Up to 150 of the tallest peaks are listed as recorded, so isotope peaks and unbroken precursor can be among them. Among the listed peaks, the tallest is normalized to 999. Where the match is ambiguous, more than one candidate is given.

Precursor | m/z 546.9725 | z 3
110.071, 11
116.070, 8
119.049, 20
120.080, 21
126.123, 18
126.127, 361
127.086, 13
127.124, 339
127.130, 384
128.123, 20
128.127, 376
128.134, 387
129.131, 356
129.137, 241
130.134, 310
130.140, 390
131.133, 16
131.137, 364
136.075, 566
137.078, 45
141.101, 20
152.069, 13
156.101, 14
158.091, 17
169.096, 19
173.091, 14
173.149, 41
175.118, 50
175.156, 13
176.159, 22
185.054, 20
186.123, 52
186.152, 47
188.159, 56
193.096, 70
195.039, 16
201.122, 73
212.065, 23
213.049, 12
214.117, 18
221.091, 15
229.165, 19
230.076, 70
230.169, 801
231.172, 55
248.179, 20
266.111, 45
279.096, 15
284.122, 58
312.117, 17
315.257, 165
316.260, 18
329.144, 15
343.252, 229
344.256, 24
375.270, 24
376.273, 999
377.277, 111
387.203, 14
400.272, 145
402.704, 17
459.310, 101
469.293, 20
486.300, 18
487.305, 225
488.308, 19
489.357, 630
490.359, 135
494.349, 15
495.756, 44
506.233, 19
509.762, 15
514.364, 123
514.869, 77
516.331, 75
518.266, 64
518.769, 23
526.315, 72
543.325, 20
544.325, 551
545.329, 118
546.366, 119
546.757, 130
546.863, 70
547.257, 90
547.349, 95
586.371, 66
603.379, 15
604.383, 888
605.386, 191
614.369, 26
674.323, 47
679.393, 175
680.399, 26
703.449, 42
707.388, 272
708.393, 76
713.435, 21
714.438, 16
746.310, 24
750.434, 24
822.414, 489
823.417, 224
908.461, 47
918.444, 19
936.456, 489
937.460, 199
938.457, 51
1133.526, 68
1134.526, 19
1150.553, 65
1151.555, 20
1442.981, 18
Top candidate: [TMT6plex]-IGSGYDNVDIK[TMT6plex] (confidence 99%)
Modifications: a TMT 6/10/11-plex tag on the N-terminus and a TMT 6/10/11-plex tag on K11
Chemical formula: C67[13C]8H121N15[15N]2O23
Theoretical neutral mass: 1637.9030 Da
Mass error: -4.5 ppm
Cleavages seen: 10 of 10
Measured neutral mass: 1637.896 Da
Order not fixed by the main ion series: none
Peak assignments: 376.273 y1; 489.357 y2; 604.383 y3; 703.449 y4; 343.252 b1; 400.272 b2; 487.305 b3; 544.325 b4; 707.388 b5; 822.414 b6; 936.456 b7; 1150.553 b9; 586.371 y3-H2O; 469.293 b3-H2O; 526.315 b4-H2O; 918.444 b7-H2O; 1133.526 b9-NH3; 315.257 a1; 459.310 a3; 516.331 a4; 679.393 a5; 908.461 a7; 186.123 internal-NV-CO; 193.096 internal-GY-CO; 214.117 internal-NV; 221.091 internal-GY; 230.076 internal-DN; 279.096 internal-YD; 329.144 internal-DNV; 136.075 immonium Y; 230.169 cleaved tag; 126.123 tag reporter; 126.127 tag reporter; 127.124 tag reporter; 127.130 tag reporter; 128.123 tag reporter; 128.127 tag reporter; 128.134 tag reporter; 129.131 tag reporter; 129.137 tag reporter; 130.134 tag reporter; 130.140 tag reporter; 131.133 tag reporter; 131.137 tag reporter; 137.078 immonium Y isotope; 231.172 cleaved tag isotope; 316.260 a1 isotope; 344.256 b1 isotope; 377.277 y1 isotope; 488.308 b3 isotope; 490.359 y2 isotope; 545.329 b4 isotope; 605.386 y3 isotope; 680.399 a5 isotope; 708.393 b5 isotope; 823.417 b6 isotope; 937.460 b7 isotope; 938.457 b7 2nd isotope; 1134.526 b9-NH3 isotope; 1151.555 b9 isotope

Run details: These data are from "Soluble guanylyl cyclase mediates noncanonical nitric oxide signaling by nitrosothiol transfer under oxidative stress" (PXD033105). Species in the dataset: Mus musculus and Rattus norvegicus. The enzyme used for digestion was trypsin. Measured on Q Exactive HF.